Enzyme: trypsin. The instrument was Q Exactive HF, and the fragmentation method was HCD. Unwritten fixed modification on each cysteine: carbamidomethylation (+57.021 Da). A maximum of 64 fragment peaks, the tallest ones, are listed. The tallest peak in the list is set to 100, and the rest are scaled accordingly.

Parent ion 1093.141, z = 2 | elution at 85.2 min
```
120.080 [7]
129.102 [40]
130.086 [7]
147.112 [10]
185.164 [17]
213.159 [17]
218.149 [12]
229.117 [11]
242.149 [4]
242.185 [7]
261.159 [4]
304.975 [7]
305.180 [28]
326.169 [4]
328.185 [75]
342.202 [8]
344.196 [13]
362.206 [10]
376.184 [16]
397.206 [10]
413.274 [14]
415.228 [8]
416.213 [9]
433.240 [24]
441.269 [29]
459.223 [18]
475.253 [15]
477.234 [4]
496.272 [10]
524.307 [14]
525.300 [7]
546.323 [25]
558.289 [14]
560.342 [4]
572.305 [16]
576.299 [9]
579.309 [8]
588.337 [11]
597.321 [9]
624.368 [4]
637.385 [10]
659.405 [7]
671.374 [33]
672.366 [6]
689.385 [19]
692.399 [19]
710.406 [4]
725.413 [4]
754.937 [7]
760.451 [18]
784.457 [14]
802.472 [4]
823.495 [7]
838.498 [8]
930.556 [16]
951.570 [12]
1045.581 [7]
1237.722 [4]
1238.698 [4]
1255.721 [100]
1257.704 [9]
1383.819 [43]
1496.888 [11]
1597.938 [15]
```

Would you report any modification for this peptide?
No.

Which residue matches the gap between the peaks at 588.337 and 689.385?
gap=101.048; residue=threonine (T); residue mass=101.048

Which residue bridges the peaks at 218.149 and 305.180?
The step is 87.031; serine (S) has residue mass 87.032 and matches it.

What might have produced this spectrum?
  VIDLFTIKPLDAVTIIQSAK (0.99)

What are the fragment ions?
120.080: imm(F); 129.102: y1-H2O; 130.086: y1-NH3; 147.112: y1; 185.164: a2; 213.159: b2; 218.149: y2; 229.117: int ID; 242.149: int IQ; 242.185: int IK; 261.159: int LF; 305.180: y3; 326.169: int PLD; 328.185: b3; 342.202: int IDL; 344.196: int LFT-H2O; 362.206: int LFT; 376.184: int DLF; 397.206: int PLDA; 413.274: a4; 415.228: y4-H2O; 416.213: y4-NH3; 433.240: y4; 441.269: b4; 477.234: int DLFT; 496.272: int PLDAV; 546.323: y5; 560.342: a5; 588.337: b5; 597.321: int PLDAVT; 659.405: y6; 671.374: b6-H2O; 689.385: b6; 754.937: b14-H2O^2+; 760.451: y7; 784.457: b7-H2O; 802.472: b7; 930.556: b8; 1045.581: y10; 1237.722: b11-H2O; 1238.698: b11-NH3; 1255.721: b11; 1383.819: y13; 1496.888: y14; 1597.938: y15

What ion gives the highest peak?
The ion b11 gives the peak at m/z 1255.721; it corresponds to the first 11 residues (VIDLFTIKPLD), charge 1+.

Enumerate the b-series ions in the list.
b2, b3, b4, b5, b6, b7, b8 and b11.

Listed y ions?
y1, y2, y3, y4, y5, y6, y7, y10, y13, y14 and y15.